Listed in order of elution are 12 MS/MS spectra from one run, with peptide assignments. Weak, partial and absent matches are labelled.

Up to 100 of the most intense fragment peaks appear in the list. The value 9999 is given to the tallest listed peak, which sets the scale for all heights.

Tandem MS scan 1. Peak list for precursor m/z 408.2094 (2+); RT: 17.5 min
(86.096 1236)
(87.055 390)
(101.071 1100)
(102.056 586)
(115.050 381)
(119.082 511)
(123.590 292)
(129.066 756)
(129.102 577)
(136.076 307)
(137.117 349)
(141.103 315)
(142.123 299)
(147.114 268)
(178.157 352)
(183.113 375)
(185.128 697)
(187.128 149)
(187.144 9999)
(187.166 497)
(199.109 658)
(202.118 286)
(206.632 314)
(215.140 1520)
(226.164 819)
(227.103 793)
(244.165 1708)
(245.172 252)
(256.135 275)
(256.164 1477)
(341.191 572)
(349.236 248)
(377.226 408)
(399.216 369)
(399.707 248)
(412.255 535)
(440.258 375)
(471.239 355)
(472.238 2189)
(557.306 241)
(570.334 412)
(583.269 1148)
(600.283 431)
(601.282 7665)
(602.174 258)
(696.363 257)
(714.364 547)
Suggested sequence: TLESEAR[Label:13C(6)15N(4)], 99%
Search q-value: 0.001 | Residues whose order the peaks leave open: S4-E5
Annotated peaks:
immonium L/I 86.096
immonium E 102.056
y1 185.128
a2 187.144
b2 215.140
y2 256.164
y4 472.238
y5-18 583.269
y5 601.282
y6-18 696.363
y6 714.364

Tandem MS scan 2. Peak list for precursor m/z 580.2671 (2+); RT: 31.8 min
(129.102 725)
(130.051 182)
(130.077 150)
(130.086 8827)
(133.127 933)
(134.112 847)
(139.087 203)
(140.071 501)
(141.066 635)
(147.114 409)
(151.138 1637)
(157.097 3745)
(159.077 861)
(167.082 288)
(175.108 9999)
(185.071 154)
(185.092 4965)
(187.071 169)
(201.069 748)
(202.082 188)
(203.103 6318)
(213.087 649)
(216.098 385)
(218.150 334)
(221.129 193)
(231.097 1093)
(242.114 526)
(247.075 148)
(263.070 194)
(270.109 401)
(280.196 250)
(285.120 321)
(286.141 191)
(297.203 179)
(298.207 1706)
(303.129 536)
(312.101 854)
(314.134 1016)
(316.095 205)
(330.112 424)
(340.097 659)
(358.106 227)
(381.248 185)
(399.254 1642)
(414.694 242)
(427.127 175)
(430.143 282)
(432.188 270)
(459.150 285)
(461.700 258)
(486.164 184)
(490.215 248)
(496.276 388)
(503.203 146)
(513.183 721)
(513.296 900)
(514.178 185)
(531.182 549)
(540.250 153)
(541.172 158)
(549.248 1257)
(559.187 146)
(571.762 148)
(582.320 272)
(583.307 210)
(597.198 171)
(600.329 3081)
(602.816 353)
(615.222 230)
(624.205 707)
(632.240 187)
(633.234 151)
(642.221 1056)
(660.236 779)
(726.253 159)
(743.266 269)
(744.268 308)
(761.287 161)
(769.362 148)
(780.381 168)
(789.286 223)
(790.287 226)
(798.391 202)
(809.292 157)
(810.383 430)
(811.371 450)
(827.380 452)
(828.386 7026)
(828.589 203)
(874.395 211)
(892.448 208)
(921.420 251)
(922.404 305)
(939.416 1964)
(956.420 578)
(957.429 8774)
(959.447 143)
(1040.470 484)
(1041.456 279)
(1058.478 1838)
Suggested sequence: TTEC[+125.0477]SNTFK[+4.0251], 90%
Annotated peaks:
y1-18 133.127
y1-17 134.112
y1 151.138
a2 175.108
b2-18 185.092
internal SN 202.082
b2 203.103
internal TE-18 213.087
internal NT 216.098
internal TE 231.097
y2-18 280.196
internal SNT-18 285.120
y2 298.207
internal SNT 303.129
b3-18 314.134
internal C[+125.0477]S 316.095
internal EC[+125.0477]-28 330.112
internal EC[+125.0477]-18 340.097
internal EC[+125.0477] 358.106
y3-18 381.248
y3 399.254
y6(2+) 414.694
y4-17 496.276
y4 513.296
y5-18 582.320
y5-17 583.307
y5 600.329
b6-18 743.266
y6-18 810.383
y6 828.386
y7-18 939.416
y7 957.429
y8-18 1040.470
y8-17 1041.456
y8 1058.478

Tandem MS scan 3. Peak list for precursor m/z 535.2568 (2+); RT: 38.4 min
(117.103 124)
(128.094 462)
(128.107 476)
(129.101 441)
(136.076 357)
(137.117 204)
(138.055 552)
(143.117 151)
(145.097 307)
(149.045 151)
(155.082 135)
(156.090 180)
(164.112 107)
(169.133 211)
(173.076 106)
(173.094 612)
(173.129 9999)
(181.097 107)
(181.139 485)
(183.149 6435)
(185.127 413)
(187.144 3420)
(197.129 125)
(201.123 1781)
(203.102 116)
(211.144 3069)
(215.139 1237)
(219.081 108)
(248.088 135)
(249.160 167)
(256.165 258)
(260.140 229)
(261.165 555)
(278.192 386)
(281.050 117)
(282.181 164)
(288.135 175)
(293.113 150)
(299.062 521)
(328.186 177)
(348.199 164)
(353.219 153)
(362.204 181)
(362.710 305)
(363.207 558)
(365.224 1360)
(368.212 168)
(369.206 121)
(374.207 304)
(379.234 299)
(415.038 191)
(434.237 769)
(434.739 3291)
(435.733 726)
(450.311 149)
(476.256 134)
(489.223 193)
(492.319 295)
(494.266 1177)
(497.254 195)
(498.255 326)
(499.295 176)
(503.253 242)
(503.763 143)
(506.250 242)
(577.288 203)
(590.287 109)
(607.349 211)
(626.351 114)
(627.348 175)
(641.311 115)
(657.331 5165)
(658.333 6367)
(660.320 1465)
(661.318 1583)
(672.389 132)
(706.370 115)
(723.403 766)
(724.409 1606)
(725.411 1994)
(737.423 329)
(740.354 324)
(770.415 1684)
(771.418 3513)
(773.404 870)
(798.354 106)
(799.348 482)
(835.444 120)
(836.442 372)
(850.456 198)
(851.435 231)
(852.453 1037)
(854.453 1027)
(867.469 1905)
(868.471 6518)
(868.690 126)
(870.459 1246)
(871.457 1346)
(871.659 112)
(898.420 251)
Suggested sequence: TVEYAPC[+125.0477]R[+6.0201], 50%
Annotated peaks:
immonium Y 136.076
y1-17 164.112
a2 173.129
y1 181.139
b2 201.123
y3-17 489.223
y3 506.250
y4 577.288
b6 661.318
y5 740.354

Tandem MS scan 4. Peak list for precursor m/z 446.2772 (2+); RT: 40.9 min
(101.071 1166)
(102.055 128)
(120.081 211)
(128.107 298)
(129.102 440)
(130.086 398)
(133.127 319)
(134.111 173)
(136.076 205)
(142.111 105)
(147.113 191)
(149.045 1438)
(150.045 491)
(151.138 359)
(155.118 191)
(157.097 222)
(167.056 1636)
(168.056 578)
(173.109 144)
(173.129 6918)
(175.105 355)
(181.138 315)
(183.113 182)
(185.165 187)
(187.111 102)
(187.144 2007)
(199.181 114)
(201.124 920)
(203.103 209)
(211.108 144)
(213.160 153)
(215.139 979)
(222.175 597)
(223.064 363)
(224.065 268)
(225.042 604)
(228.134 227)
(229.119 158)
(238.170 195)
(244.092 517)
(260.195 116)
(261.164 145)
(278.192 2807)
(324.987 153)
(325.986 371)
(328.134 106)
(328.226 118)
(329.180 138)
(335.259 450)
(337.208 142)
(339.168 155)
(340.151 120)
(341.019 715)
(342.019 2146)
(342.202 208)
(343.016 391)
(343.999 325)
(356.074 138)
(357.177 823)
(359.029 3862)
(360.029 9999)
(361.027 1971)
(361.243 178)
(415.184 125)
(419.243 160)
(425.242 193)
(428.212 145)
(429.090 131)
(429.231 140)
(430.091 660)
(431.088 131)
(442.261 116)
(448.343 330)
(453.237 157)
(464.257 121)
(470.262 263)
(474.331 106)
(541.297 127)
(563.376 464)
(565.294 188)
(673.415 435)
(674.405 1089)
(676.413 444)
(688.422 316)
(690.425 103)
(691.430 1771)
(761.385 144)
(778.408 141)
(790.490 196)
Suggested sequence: TVQDLLAK[Label:2H(4)], 99%
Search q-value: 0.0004 | Residues whose order the peaks leave open: none
Annotated peaks:
immonium Q 101.071
y1-18 133.127
y1-17 134.111
y1 151.138
a2 173.129
b2-18 183.113
b2 201.124
y2 222.175
b3 329.180
y3 335.259
y6-18(2+) 337.208
internal DLL 342.202
internal QDL 357.177
y4 448.343
internal QDLL 470.262
y5 563.376
y6-18 673.415
y6-17 674.405
y6 691.430
y7 790.490

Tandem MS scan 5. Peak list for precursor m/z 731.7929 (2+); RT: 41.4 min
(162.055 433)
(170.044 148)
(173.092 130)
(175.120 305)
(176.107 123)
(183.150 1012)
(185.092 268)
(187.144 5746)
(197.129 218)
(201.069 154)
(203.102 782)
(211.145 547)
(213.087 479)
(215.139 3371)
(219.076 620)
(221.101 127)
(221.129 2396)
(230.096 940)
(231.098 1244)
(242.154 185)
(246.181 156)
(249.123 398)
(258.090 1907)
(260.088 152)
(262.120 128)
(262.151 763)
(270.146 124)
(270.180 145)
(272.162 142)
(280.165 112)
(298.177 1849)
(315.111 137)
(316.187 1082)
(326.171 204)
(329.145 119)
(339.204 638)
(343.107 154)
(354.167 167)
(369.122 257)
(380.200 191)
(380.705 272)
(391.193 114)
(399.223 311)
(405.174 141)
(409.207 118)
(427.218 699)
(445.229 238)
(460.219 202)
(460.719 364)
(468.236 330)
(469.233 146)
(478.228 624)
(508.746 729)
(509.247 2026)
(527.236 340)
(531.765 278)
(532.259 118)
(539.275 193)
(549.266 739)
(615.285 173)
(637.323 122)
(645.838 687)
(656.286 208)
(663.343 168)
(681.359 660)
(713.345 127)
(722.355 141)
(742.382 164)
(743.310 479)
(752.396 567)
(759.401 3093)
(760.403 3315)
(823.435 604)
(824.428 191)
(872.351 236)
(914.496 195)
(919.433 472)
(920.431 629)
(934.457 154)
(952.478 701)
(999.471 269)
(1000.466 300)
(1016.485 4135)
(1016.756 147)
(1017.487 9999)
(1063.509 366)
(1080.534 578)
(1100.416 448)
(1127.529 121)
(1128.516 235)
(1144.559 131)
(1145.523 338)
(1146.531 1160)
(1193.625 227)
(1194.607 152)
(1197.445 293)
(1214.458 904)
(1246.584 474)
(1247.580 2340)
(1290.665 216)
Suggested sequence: TFNC[+125.0477]ESEGC[+125.0477]SK[+8.0142], 70%
Annotated peaks:
a2 221.129
b2 249.123
y4 527.236
y5 656.286
y6 743.310
y7 872.351
y8 1100.416
y9-17 1197.445
y9 1214.458

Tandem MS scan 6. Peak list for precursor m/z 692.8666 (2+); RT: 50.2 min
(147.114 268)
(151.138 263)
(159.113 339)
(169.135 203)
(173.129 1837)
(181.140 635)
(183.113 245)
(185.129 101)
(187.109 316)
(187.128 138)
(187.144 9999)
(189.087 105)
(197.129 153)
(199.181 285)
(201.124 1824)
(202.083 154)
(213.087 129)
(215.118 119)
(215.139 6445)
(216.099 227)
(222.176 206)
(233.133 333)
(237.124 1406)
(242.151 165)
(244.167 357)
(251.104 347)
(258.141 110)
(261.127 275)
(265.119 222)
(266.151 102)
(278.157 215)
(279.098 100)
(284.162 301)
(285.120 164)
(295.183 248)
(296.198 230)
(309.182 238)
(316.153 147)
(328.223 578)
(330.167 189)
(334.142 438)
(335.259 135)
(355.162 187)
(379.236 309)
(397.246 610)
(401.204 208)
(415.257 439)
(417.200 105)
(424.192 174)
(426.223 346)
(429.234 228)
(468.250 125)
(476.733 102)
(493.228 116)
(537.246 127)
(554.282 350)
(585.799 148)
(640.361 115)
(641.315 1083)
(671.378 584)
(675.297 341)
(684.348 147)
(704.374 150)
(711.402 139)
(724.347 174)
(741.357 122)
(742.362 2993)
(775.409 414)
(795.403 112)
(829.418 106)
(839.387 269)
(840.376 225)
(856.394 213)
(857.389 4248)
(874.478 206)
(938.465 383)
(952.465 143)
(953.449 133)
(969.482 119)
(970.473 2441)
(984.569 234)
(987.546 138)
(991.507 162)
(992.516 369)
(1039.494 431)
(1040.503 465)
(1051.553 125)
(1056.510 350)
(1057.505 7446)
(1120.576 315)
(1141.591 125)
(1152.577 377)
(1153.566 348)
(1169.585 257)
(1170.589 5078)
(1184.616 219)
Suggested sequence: TIISLDTSQMNR[Label:13C(6)], 99%
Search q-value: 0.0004 | Residues whose order the peaks leave open: T1-I2
Annotated peaks:
internal IS-28 173.129
y1 181.140
internal IS-18 183.113
a2 187.144
internal TS 189.087
b2-18 197.129
internal IS 201.124
b2 215.139
internal SQ 216.099
y2-17 278.157
y2 295.183
internal SLD 316.153
b3 328.223
internal LDT 330.167
b4-18 397.246
b4 415.257
internal SLDT 417.200
y3 426.223
internal ISLD 429.234
y8-18(2+) 476.733
y4 554.282
y10(2+) 585.799
y5 641.315
prec-17(2+) 684.348
y6-18 724.347
y6 742.362
y7 857.389
y8-18 952.465
y8-17 953.449
y8 970.473
y9-18 1039.494
y9-18 M+1 1040.503
y9 1057.505
y10-18 1152.577
y10-17 1153.566
y10 1170.589

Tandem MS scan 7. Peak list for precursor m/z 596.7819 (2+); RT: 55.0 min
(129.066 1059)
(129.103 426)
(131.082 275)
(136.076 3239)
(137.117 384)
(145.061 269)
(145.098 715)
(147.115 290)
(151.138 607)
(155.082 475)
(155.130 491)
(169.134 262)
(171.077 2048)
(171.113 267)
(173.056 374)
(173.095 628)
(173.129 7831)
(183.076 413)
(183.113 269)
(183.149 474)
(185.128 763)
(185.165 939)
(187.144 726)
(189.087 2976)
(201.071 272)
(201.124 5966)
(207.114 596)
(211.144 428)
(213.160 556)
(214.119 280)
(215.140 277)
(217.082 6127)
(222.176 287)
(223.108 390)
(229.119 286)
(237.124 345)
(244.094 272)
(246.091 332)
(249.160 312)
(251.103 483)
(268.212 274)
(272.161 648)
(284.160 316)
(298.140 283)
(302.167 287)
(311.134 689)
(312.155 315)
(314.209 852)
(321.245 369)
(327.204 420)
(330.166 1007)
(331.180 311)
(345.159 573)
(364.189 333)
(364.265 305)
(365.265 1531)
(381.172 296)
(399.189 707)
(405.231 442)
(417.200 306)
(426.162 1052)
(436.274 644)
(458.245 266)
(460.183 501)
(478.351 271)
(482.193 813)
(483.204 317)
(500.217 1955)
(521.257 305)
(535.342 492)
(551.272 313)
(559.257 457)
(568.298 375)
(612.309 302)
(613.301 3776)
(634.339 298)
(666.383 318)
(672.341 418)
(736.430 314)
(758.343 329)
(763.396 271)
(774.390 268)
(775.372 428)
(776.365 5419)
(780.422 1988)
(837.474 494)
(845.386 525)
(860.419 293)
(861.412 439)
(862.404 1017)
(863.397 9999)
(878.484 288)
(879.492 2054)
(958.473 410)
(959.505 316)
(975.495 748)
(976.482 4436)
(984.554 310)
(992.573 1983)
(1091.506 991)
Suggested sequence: TDLSYLC[+125.0477]SR[+10.0083], 90%
Annotated peaks:
immonium Y 136.076
internal LS-28 173.129
internal LS-18 183.113
y1 185.128
a2 189.087
internal LS 201.124
b2 217.082
internal SY-28 223.108
internal DL 229.119
internal SY 251.103
y2 272.161
b3-18 312.155
b3 330.166
internal LSY 364.189
b4-18 399.189
b4 417.200
y3 500.217
y4 613.301
y5 776.365
y6-18 845.386
y6 863.397
y7-18 958.473
y7 976.482
y8 1091.506

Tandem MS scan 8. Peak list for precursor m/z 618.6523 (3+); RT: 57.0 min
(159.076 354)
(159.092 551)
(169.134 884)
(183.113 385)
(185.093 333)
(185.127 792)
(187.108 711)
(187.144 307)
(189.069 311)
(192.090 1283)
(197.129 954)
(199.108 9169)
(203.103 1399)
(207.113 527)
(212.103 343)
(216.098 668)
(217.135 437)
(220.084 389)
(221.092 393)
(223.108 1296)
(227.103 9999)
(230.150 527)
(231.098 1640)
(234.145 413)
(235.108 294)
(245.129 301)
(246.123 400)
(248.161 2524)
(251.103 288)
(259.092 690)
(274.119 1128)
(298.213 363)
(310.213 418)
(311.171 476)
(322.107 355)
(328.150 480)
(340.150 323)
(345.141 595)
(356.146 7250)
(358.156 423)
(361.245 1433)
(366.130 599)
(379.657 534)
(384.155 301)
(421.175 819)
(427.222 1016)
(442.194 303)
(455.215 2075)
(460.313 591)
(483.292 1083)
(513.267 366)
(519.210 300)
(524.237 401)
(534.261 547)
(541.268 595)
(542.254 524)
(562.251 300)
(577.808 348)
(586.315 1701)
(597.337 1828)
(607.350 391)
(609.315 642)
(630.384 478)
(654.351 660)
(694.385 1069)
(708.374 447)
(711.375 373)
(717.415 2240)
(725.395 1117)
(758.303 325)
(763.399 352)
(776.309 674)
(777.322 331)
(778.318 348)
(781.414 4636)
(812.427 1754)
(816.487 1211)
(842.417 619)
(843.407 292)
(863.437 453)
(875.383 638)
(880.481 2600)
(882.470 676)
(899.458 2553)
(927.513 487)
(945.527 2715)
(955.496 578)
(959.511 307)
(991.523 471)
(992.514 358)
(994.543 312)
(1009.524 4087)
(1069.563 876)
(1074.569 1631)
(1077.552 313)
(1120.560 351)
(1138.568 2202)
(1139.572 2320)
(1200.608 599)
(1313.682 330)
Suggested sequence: TENPVIMGLSSQNGQLR[Label:13C(6)15N(4)], 99%
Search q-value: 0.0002 | Residues whose order the peaks leave open: T1-E2, G14-Q15
Annotated peaks:
y1 185.127
a2 203.103
b2 231.098
y2 298.213
b3 345.141
b4 442.194
y4 483.292
a5 513.267
b5-17 524.237
b5 541.268
y5 597.337
b6 654.351
y6-17 708.374
y6 725.395
y7 812.427
b8 842.417
y8 899.458
b9 955.496
y10 1069.563
y11 1200.608
y12 1313.682

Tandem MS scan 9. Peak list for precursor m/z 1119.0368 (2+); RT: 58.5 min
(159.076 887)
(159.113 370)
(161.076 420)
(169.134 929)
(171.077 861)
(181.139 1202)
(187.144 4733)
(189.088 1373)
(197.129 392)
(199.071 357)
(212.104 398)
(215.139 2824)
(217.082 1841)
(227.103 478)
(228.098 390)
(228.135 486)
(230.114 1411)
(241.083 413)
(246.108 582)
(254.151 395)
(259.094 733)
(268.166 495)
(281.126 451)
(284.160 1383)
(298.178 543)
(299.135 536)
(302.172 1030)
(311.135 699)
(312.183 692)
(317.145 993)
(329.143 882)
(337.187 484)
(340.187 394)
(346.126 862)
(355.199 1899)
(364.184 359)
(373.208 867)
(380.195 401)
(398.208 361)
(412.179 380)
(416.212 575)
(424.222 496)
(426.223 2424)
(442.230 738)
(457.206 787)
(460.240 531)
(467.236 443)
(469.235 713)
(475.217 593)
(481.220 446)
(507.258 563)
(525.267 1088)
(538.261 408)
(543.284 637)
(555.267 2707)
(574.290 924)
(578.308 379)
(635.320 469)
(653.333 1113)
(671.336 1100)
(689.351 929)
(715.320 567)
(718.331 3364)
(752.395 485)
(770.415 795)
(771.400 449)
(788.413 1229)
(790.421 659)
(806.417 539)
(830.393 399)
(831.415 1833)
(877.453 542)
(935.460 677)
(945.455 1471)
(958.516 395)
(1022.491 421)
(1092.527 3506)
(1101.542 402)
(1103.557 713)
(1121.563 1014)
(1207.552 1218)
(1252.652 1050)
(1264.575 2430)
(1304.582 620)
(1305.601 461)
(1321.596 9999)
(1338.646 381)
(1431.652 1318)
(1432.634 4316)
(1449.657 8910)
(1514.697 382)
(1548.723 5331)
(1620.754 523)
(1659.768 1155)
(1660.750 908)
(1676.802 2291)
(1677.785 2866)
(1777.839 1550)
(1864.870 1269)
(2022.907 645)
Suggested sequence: TISASTQVQGGDFNLYENMR[Label:13C(6)], 99%
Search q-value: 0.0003 | Residues whose order the peaks leave open: T1-I2, T6-Q7
Annotated peaks:
internal SA 159.076
internal ST-18 171.077
y1 181.139
a2 187.144
internal ST 189.088
b2-18 197.129
internal TQ-18 212.104
b2 215.139
internal SAS-18 228.098
internal QV 228.135
internal TQ 230.114
internal SAS 246.108
b3-18 284.160
internal STQ-18 299.135
b3 302.172
y2 312.183
internal STQ 317.145
b4-18 355.199
b4 373.208
internal STQV 416.212
y3 426.223
b5-18 442.230
b5 460.240
b6-18 543.284
y4 555.267
b7-18 671.336
b7 689.351
y5 718.331
b8 788.413
y6 831.415
y7 945.455
y8 1092.527
y9 1207.552
y10 1264.575
y11 1321.596
y12-18 1431.652
y12-17 1432.634
y12 1449.657
y13 1548.723
y14-17 1659.768
y15 1777.839
y16 1864.870

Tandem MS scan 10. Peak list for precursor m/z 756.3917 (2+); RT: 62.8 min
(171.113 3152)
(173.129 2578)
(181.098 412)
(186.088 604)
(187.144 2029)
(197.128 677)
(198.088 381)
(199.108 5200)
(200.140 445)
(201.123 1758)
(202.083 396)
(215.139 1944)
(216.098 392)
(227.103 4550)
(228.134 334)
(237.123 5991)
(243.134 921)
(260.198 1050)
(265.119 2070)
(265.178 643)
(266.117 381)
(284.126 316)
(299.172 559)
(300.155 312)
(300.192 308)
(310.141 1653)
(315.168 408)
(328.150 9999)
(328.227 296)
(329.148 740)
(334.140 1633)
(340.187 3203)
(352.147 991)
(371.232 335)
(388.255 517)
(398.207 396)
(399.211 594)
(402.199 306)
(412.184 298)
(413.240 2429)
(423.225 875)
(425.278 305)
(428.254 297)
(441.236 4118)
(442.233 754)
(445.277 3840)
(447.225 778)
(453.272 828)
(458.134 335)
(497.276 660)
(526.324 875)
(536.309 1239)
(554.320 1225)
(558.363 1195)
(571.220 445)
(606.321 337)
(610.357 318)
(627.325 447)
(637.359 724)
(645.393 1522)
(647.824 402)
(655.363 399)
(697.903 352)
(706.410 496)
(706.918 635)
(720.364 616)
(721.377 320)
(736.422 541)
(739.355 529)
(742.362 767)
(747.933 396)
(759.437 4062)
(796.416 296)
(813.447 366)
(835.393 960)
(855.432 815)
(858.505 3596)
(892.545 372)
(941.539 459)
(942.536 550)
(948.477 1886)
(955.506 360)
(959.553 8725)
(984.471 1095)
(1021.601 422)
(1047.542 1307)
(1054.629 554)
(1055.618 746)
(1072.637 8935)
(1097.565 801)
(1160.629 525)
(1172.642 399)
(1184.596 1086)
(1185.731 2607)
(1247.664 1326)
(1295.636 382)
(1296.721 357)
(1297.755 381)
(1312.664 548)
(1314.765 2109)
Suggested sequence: TYSLVLDNC[+125.0477]INK[+4.0251], 90%
Annotated peaks:
a2 237.123
b2 265.119
y2 265.178
b3-18 334.140
b3 352.147
b4-18 447.225
y4 606.321
y5 720.364
y6 835.393
y7 948.477
y8 1047.542
y9 1160.629
y10 1247.664

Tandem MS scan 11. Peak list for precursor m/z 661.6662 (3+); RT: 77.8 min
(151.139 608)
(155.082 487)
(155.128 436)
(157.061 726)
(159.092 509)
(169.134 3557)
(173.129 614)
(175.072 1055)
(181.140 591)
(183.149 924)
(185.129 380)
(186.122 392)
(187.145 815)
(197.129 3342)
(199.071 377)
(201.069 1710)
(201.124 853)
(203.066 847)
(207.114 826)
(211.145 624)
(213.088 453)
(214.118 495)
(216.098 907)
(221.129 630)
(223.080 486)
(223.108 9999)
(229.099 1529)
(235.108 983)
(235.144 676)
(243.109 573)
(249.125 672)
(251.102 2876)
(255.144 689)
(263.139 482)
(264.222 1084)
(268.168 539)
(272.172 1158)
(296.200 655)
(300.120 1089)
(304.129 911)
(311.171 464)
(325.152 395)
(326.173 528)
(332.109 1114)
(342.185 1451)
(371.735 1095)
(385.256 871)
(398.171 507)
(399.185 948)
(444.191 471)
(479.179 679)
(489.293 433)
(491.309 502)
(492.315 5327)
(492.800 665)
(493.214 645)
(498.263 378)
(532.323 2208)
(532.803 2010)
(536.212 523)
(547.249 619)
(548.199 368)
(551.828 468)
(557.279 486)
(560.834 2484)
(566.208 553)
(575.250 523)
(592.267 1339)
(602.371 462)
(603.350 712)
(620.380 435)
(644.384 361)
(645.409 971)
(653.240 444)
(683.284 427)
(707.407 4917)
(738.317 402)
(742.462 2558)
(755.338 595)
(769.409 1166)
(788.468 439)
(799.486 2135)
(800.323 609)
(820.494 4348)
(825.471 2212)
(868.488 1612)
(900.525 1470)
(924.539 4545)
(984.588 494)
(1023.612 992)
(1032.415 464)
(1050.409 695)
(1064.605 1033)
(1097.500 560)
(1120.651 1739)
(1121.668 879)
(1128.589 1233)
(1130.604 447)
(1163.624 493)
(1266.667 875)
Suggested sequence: SYQNVYVC[+125.0477]TGPLFLPR selected as M+1, 90%
Annotated peaks:
a2 223.108
b2 251.102
y2-17 255.144
internal GPL 268.168
y2 272.172
y6(2+) 371.735
y3 385.256
y4 532.323
b5-17 575.250
b5 592.267
y5 645.409
b6-17 738.317
y6 742.462
b6 755.338
y7 799.486
y8 900.525
y9 1128.589

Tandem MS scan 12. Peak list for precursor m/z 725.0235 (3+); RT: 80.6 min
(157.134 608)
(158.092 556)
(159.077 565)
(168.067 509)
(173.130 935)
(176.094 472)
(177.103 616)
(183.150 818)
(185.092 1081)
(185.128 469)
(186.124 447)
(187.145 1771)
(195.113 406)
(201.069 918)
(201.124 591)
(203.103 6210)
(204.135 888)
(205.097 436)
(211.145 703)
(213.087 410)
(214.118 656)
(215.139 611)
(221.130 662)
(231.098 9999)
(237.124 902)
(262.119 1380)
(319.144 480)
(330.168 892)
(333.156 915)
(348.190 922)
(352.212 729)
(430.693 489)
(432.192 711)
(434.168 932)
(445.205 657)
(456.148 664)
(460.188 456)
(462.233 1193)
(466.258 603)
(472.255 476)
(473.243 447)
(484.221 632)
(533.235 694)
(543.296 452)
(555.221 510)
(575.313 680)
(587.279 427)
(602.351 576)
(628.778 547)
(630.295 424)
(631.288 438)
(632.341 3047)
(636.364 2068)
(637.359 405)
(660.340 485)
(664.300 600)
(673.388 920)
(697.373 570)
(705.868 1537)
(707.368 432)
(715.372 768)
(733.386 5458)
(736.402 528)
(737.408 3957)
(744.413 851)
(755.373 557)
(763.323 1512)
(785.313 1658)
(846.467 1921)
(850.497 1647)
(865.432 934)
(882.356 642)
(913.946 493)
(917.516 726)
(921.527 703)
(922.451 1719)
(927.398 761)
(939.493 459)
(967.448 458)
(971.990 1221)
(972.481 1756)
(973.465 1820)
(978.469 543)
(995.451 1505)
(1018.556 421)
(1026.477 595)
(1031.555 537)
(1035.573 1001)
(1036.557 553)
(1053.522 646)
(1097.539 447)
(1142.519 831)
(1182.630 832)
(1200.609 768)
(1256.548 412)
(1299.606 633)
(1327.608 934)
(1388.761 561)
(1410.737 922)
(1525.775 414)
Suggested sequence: TEVNGFDPLFNAITGLNGSGK and a sodium ion in place of a proton (+21.982 Da), position not fixed by the fragments, 90%
Annotated peaks:
internal AI-28 157.134
internal TG 159.077
internal GF-28 177.103
internal PL-28 183.150
internal AI 185.128
y2-18 186.124
internal IT-28 187.145
a2 203.103
y2 204.135
internal GF 205.097
internal PL 211.145
b2-18 213.087
internal VN 214.118
internal IT 215.139
b2 231.098
internal FN 262.119
internal NGF 319.144
b3 330.168
internal FNA 333.156
y4 348.190
y5-17 445.205
internal NGFD[Cation:Na] 456.148
y5 462.233
internal PLFN 472.255
internal PLFNA 543.296
y6 575.313
b6-18 630.295
y7 632.341
y13-18(2+) 637.359
y8-18 715.372
y8 733.386
b7 785.313
y9 846.467
y17(2+) 865.432
b8 882.356
y18-17(2+) 913.946
y10 917.516
y18(2+) 922.451
a9 967.448
y19(2+) 971.990
b9 995.451
y11 1031.555
b10 1142.519
b11 1256.548
a12 1299.606
b12 1327.608
y14 1388.761
y15 1525.775

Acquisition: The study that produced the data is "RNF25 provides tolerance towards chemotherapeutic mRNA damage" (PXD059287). The biological material was derived from Homo sapiens. Conditions of this sample: strain: HAP1; material: cells; dose: 5 µM; time: 4 hours; extract: diGly (ubiquitin remnant) peptide enrichment. Proteins were cut into peptides with trypsin. The fragmentation method was HCD, and the measurements were made on Q Exactive Plus.